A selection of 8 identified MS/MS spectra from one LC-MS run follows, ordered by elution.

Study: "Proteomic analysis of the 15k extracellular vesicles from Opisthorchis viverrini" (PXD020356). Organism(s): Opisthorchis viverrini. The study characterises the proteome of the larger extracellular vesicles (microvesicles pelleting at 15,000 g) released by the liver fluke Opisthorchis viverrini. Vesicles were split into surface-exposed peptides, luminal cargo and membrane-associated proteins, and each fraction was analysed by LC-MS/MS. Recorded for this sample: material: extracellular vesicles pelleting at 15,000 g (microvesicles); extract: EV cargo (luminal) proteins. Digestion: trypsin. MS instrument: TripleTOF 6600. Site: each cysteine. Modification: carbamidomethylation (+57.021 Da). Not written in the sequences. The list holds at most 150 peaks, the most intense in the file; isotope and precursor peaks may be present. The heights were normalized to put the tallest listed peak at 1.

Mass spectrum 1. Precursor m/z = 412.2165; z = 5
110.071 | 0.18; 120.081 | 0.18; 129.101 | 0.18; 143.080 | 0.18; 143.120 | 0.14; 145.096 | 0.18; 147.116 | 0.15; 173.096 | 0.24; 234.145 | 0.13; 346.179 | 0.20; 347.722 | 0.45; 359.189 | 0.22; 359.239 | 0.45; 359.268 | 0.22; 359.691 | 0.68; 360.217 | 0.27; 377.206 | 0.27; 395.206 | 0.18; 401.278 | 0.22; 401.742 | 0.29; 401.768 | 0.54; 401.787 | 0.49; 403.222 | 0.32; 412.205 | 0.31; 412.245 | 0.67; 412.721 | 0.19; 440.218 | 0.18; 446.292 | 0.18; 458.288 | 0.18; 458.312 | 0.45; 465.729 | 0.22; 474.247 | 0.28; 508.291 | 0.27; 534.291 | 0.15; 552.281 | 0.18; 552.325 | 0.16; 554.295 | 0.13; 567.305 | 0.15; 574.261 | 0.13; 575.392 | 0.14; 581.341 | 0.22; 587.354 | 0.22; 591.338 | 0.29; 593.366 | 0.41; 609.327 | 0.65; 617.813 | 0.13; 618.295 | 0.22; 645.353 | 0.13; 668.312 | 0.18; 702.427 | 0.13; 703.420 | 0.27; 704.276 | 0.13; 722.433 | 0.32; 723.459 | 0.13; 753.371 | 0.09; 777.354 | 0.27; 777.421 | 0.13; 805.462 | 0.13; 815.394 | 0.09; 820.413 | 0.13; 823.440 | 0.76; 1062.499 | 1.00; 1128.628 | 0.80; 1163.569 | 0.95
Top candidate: TLHLSGLTATDQQHEHIR
Certainty: fairly high
Could also be: n/a
Fragment annotation: 554.295 = y4, 346.179 = y5^2, 474.247 = y7^2, 1062.499 = y8, 1163.569 = y9, 668.312 = y11^2, 753.371 = y13^2, 609.327 = b6, 722.433 = b7, 465.729 = y7-NH3^2, 534.291 = b5-H2O, 805.462 = b8-H2O, 403.222 = b8-H2O^2, 359.189 = int. SGLT, 110.071 = imm(H)

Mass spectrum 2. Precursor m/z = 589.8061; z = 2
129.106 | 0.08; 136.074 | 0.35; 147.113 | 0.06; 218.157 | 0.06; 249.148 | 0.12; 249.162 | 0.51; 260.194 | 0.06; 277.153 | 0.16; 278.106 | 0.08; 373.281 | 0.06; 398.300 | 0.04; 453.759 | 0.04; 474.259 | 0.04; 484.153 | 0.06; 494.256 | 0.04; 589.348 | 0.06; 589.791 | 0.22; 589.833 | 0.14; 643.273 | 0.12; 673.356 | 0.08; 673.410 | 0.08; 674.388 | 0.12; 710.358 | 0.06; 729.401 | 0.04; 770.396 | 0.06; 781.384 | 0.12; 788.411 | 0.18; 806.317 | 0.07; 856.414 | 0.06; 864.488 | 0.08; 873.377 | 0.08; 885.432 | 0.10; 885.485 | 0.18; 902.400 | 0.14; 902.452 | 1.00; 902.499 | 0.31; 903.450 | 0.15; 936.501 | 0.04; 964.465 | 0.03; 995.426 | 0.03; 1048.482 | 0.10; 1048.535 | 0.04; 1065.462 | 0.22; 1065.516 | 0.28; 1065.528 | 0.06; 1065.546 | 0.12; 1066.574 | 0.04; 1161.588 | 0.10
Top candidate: IYNDGDQILK
Certainty: high
Could also be: n/a
Fragment annotation: 147.113 = y1, 260.194 = y2, 373.281 = y3, 788.411 = y7, 902.452 = y8, 1065.516 = y9, 277.153 = b2, 806.317 = b7, 770.396 = y7-H2O, 885.432 = y8-NH3, 1048.482 = y9-NH3, 902.400 = b8-NH3, 249.162 = a2, 136.074 = imm(Y), 903.450 = y8 iso1

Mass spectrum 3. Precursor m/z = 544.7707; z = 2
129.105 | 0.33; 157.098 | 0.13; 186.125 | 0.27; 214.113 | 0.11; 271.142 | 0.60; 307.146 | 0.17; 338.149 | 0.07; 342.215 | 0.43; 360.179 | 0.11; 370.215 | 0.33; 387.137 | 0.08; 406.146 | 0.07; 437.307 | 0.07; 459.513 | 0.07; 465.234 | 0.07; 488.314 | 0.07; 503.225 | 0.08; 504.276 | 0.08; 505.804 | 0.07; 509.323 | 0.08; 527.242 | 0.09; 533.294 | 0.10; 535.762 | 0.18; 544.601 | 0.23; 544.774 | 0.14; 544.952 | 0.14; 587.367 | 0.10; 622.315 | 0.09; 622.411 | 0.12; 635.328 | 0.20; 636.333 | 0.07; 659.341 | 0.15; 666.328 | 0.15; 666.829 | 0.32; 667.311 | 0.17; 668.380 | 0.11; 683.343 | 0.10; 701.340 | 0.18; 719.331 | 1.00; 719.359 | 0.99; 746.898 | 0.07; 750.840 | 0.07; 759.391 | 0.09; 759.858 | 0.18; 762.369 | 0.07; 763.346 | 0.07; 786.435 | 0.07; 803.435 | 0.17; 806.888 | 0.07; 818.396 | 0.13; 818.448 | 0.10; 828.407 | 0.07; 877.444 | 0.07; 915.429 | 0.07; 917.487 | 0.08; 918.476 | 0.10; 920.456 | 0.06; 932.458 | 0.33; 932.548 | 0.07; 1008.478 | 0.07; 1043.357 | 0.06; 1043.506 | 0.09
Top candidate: GVNVPSLDCK
Certainty: fairly high
Could also be: n/a
Fragment annotation: 307.146 = y2, 719.331 = y6, 360.179 = y6^2, 818.396 = y7, 932.458 = y8, 157.098 = b2, 271.142 = b3, 370.215 = b4, 701.340 = y6-H2O, 915.429 = y8-NH3, 129.105 = a2, 342.215 = a4, 535.762 = prec-H2O^2, 544.774 = prec^2

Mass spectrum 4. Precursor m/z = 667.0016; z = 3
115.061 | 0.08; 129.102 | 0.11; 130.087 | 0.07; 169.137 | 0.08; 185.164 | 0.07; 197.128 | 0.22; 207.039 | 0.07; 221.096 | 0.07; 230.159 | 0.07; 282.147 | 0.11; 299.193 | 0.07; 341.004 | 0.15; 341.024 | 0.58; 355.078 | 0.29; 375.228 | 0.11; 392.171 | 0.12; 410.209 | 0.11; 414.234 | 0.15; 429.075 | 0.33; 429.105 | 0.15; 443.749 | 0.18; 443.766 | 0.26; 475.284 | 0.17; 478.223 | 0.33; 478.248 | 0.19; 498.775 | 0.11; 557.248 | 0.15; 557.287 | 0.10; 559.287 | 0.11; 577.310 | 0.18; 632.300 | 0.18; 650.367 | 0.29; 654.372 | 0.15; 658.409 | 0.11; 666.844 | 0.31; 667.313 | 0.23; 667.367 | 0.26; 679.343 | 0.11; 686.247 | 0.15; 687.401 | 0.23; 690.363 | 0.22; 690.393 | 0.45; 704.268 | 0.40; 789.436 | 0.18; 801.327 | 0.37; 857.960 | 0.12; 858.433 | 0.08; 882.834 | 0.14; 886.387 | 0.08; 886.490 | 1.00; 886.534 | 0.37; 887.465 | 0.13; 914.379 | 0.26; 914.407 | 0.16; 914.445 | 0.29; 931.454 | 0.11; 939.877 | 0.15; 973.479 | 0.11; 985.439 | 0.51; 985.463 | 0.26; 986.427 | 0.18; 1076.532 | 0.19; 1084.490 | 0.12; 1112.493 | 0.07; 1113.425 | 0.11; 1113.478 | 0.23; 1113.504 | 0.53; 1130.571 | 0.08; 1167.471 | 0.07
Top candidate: YHGGSDSPLAQPVIVPM(+15.99)SK
Certainty: fairly high
Could also be: n/a
Fragment annotation: 577.310 = y5, 690.393 = y6, 886.490 = y8, 443.749 = y8^2, 704.268 = b7, 801.327 = b8, 914.407 = b9, 985.439 = b10, 1113.504 = b11, 557.248 = b11^2, 129.102 = y1-H2O, 130.087 = y1-NH3, 414.234 = y4-CH4SO, 559.287 = y5-H2O, 498.775 = y9-H2O^2, 686.247 = b7-H2O

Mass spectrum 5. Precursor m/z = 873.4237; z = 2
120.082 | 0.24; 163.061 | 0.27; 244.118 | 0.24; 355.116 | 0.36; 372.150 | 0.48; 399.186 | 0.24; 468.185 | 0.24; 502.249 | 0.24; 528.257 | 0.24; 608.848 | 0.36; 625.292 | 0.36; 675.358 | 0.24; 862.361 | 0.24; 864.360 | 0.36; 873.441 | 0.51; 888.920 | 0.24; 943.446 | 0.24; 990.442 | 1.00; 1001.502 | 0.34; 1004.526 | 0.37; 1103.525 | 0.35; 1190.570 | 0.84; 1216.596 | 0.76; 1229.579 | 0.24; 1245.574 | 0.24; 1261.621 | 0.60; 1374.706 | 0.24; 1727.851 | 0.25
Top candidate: QDQIASIQSEIDDQR
Certainty: fairly high
Could also be: n/a
Fragment annotation: 990.442 = y8, 1103.525 = y9, 1190.570 = y10, 1261.621 = y11, 1374.706 = y12, 372.150 = b3, 625.292 = b6-H2O

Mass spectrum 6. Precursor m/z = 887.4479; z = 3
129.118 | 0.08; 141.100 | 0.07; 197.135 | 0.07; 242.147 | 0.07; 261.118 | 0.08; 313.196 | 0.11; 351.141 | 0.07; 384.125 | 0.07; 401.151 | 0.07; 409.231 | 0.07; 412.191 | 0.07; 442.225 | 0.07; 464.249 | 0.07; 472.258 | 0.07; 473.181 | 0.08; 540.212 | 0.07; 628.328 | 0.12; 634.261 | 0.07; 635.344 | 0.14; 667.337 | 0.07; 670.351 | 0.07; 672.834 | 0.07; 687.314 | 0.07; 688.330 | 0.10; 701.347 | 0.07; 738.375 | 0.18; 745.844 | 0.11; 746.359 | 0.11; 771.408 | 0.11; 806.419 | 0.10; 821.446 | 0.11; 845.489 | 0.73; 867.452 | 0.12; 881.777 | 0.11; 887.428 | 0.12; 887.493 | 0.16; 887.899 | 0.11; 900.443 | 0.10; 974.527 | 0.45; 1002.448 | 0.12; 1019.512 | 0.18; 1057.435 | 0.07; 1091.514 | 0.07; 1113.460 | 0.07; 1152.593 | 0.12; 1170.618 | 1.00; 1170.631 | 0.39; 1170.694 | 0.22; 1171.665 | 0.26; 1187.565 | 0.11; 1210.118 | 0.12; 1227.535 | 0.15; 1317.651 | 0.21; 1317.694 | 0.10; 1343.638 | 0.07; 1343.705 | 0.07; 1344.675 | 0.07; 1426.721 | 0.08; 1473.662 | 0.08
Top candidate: QLADYNKDAPAGVM(+15.99)PVEPLPYLSR
Certainty: fairly high
Could also be: n/a
Fragment annotation: 635.344 = y5, 845.489 = y7, 974.527 = y8, 1170.631 = y10, 1317.694 = y11, 821.446 = y15^2, 1210.118 = y22^2, 242.147 = b2, 1187.565 = b11, 1343.638 = b13, 745.844 = b14^2, 687.314 = b6-H2O, 1002.448 = b9-NH3, 1473.662 = b14-NH3, 881.777 = prec-NH3^3

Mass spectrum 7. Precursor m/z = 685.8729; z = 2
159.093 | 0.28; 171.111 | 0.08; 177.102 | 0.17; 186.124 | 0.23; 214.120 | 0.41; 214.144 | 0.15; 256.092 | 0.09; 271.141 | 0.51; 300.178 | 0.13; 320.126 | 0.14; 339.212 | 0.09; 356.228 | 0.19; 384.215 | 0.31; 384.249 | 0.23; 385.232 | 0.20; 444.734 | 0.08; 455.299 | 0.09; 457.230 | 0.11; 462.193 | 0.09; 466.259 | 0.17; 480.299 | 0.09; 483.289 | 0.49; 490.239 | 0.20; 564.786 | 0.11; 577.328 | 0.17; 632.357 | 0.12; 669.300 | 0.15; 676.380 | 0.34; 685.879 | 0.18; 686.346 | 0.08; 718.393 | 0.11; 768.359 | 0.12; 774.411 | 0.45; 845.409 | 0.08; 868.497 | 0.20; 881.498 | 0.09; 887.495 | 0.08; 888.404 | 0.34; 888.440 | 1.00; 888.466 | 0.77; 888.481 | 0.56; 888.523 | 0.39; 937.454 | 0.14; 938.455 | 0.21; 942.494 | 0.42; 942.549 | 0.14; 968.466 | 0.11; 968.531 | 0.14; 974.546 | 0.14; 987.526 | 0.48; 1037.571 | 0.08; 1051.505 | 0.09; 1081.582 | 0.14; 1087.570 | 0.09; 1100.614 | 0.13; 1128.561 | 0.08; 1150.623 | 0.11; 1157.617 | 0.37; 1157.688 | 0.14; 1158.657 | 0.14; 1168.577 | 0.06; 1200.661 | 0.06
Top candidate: NVGLVPDVPFTGR
Certainty: fairly high
Could also be: n/a
Fragment annotation: 676.380 = y6, 888.466 = y8, 444.734 = y8^2, 987.526 = y9, 1100.614 = y10, 1157.617 = y11, 214.120 = b2, 271.141 = b3, 483.289 = b5, 466.259 = b5-NH3, 186.124 = a2, 455.299 = a5, 685.879 = prec^2

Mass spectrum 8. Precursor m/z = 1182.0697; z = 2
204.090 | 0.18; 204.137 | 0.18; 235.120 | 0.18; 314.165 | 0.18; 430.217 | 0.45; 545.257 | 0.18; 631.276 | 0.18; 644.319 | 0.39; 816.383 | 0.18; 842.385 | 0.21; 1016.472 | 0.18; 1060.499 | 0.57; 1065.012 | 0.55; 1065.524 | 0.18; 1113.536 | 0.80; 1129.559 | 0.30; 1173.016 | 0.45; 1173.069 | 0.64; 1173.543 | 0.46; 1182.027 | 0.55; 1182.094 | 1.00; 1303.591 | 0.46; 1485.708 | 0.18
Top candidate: HPPPTFGDLNNLPFGDVDPEGK
Certainty: fairly high
Could also be: n/a
Fragment annotation: 204.137 = y2, 545.257 = y5, 644.319 = y6, 816.383 = y8, 1060.499 = y10, 1016.472 = y19^2, 1065.012 = y20^2, 1113.536 = y21^2, 235.120 = b2, 314.165 = b3-H2O, 1173.069 = prec-H2O^2, 1173.543 = prec-NH3^2, 631.276 = int. PFGDVD